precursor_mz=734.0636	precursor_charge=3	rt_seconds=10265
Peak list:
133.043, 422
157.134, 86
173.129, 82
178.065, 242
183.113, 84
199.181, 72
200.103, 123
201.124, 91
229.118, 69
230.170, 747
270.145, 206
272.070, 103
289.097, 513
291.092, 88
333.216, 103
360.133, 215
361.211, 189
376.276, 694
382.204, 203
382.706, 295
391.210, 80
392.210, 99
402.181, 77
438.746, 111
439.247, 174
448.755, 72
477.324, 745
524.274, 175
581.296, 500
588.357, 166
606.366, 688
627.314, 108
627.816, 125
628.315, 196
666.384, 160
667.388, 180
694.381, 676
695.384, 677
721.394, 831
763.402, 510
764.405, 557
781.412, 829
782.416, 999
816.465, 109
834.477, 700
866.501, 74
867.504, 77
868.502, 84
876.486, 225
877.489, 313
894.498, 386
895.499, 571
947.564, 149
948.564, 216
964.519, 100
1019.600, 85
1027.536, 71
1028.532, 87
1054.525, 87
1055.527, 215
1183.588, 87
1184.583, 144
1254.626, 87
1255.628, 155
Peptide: [+229.1629]-MYGISLC[+57.0215]QAILDETK[+229.1629]
Probability: 0.99
Lower-ranked matches: nothing close
Elemental formula: C91[13C]8H164N20[15N]2O29S2 | Theoretical neutral mass: 2199.1685 Da | Precursor error: +0.2 ppm | Explained intensity: 61% | Backbone bonds with an ion: 13 of 14 | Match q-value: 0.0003 | Protein: Annexin A1 (ANXA1, P04083) | Residues whose order the peaks leave open: Q8-A9
Matched peaks:
376.276 y1+
477.324 y2+
606.366 y3+
721.394 y4+
834.477 y5+
947.564 y6+
361.211 b1+
524.274 b2+
581.296 b3+
694.381 b4+
781.412 b5+
894.498 b6+
1054.525 b7+
588.357 y3-H2O+
816.465 y5-H2O+
763.402 b5-H2O+
876.486 b6-H2O+
333.216 a1+
666.384 a4+
866.501 a6+
173.129 internal-IS-CO
183.113 internal-IS-H2O
200.103 internal-QA
201.124 internal-IS
229.118 internal-LD
289.097 internal-C[+57.0215]Q
360.133 internal-C[+57.0215]QA
402.181 internal-LC[+57.0215]Q
133.043 immonium C(cam)
230.170 tag ion
867.504 a6+ isotope
868.502 a6+ 2nd isotope

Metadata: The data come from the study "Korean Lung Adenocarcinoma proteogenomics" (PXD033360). This one is from Homo sapiens. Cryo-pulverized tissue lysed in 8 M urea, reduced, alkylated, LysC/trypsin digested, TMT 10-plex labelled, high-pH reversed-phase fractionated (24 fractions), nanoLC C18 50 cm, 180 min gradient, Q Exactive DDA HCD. Sample conditions: material: lung tissue; clinical group: never-smoker lung adenocarcinoma without EGFR or ALK alteration; extract: tryptic peptides, high-pH reversed-phase fraction, global proteome; fraction: 11. The peptides result from digestion with trypsin. Instrument: Q Exactive (fragmentation by HCD).